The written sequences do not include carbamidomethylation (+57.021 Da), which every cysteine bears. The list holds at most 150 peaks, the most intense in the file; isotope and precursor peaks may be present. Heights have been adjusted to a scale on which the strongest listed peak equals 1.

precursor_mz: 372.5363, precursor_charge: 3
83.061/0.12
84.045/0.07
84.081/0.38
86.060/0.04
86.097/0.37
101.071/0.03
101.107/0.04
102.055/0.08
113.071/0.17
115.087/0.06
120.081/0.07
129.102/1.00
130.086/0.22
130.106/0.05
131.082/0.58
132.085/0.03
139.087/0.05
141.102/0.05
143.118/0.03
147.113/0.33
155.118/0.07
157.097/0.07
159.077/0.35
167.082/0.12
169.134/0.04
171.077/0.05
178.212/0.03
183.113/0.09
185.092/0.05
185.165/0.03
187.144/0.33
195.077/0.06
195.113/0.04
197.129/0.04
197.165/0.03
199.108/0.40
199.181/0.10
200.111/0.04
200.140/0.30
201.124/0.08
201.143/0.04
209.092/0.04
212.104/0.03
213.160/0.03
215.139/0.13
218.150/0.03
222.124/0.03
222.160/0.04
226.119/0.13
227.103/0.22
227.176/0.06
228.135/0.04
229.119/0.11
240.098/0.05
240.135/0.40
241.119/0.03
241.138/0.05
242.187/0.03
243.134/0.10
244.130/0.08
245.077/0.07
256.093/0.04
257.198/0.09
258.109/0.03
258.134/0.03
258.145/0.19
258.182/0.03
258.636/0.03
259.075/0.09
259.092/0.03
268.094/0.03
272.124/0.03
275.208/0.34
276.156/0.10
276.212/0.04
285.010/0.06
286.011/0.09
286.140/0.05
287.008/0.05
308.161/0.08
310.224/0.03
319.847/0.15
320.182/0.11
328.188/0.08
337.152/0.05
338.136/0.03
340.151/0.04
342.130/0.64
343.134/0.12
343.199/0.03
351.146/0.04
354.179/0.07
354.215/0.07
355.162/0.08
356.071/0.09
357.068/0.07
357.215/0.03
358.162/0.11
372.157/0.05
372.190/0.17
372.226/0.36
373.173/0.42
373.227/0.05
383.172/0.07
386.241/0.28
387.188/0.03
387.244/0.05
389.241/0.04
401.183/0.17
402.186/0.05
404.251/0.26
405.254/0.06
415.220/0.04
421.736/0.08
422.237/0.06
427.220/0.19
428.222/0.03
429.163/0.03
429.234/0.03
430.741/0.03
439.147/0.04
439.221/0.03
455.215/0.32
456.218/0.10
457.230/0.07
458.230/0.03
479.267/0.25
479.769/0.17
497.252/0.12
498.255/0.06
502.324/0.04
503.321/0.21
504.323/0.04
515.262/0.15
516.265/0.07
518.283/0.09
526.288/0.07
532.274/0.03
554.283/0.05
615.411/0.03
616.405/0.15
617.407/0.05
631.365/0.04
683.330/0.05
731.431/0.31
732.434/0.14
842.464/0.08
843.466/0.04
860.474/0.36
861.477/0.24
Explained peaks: 84.05: imm(E-H2O) | 84.08: imm(K-NH3) | 86.10: imm(L/I) | 101.11: a1 | 102.06: imm(E) | 129.10: y1-H2O | 130.09: y1-NH3 | 130.11: y1-H2O+i | 131.08: y2²⁺ | 147.11: y1 | 240.14: b2-H2O | 241.12: b2-NH3 | 241.14: b2-H2O+i | 244.13: y2-NH3 | 258.15: b2
Rank 1: KEY[Phospho]IIKNK, probability 99%
Error: +7.4 ppm | Matched intensity: 23% | Backbone bonds with an ion: 3 of 7 | Precursor neutral mass: 1114.587 Da | Residues whose order the peaks leave open: K1-E2, Y3-K6

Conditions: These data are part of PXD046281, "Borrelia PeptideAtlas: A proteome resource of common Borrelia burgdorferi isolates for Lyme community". The sample is from Borreliella burgdorferi. Recorded for this sample: run type: fraction series; strain: B31-5A4; extract: total proteome, high pH reversed-phase fractionation; fraction: fraction 7.